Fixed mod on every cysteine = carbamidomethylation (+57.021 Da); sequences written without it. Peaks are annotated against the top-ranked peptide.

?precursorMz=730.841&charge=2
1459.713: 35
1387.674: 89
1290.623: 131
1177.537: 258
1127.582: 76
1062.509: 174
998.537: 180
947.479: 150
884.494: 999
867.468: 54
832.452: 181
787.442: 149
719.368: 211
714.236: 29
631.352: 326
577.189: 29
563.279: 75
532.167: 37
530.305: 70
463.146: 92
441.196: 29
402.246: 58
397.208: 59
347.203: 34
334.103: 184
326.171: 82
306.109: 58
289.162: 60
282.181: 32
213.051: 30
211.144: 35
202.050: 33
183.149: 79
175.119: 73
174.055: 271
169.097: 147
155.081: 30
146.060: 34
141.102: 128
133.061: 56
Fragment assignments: 175.119 is y1 +R, 289.162 is y2 +N, 402.246 is y3 +L, 530.305 is y4 +Q, 631.352 is y5 +T, 787.442 is y7 +GV, 884.494 is y8 +P, 998.537 is y9 +N, 1127.582 is y10 +E, 334.103 is b2 +DW(+31.99), 463.146 is b3 +E, 577.189 is b4 +N, 867.468 is y8-NH3, 714.236 is b6-NH3, 306.109 is a2, 155.081 is int. PG
Interpretation: DW(+31.99)ENPGVTQLNR
Certainty: high
Monoisotopic mass: 1459.6692 Da
From protein: Beta-galactosidase (lacZ, P00722)
Residues: 16-27
Order taken from the database: D1-W2, G6-V7

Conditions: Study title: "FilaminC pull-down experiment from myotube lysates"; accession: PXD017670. The study's record names Homo sapiens and Mus musculus. C2 myotube lysate incubated with Ni-NTA beads carrying His-tagged FLNc d1-3 or d18-21; elution in Laemmli buffer, SDS-PAGE, one band per lane, in-gel tryptic digest; nano-LC (µPAC C18, 1 h gradient) on Q Exactive Plus, HCD. The sample: strain: C2 myotubes; material: myotube lysate pull-down eluate (gel band). Digestion enzyme: trypsin. Fragment peaks have been charge-reduced to 1+ wherever their charge could be determined.